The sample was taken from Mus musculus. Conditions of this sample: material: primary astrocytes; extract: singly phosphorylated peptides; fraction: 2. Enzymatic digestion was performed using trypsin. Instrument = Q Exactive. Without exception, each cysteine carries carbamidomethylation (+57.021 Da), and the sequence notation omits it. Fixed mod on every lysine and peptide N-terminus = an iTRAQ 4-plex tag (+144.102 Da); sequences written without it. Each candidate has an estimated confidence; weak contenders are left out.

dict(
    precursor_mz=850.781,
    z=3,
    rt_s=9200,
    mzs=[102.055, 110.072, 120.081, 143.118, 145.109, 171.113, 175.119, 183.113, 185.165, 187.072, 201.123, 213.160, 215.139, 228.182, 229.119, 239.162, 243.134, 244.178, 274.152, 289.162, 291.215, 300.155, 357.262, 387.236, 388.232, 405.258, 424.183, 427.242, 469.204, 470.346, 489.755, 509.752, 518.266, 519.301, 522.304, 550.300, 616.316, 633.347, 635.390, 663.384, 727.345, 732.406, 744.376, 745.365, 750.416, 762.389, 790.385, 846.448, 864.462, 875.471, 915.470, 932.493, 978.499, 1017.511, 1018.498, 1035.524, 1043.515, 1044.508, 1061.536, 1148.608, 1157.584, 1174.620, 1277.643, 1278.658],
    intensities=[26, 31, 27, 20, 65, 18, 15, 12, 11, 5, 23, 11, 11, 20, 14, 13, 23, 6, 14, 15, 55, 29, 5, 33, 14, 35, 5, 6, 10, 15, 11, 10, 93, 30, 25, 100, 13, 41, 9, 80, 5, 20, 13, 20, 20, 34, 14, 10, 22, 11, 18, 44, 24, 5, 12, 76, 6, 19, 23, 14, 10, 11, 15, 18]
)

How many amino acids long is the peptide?
20 residues long.

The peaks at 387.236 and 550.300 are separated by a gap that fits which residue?
The gap equals 163.064 and corresponds to tyrosine (Y), which has a residue mass of 163.063.

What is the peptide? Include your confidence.
1. ELYLSNNGIEVIEGLENNNK	99%

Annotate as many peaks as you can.
102.055 = immonium E, 143.118 = int GI-CO, 145.109 = whole tag, 171.113 = int GI, 183.113 = int LS-H2O, 185.165 = int VI-CO, 187.072 = int EG, 201.123 = int LS, 213.160 = int VI, 215.139 = int IE-CO, 229.119 = int EV, 243.134 = int IE, 274.152 = b1+, 291.215 = y1+, 300.155 = int GIE, 387.236 = b2+, 388.232 = y2-NH3+, 405.258 = y2+, 519.301 = y3+, 522.304 = a3+, 550.300 = b3+, 616.316 = y4-NH3+, 633.347 = y4+, 635.390 = a4+, 663.384 = b4+, 732.406 = b5-H2O+, 744.376 = y5-H2O+, 745.365 = y5-NH3+, 750.416 = b5+, 762.389 = y5+, 846.448 = b6-H2O+, 864.462 = b6+, 875.471 = y6+, 915.470 = y7-NH3+, 932.493 = y7+, 978.499 = b7+, 1017.511 = b8-H2O+, 1018.498 = b8-NH3+, 1035.524 = b8+, 1044.508 = y8-NH3+, 1061.536 = y8+, 1148.608 = b9+, 1157.584 = y9-NH3+, 1174.620 = y9+, 1277.643 = b10+

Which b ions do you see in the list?
b1, b2, b3, b4, b5, b6, b7, b8, b9 and b10.

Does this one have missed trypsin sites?
The peptide contains none.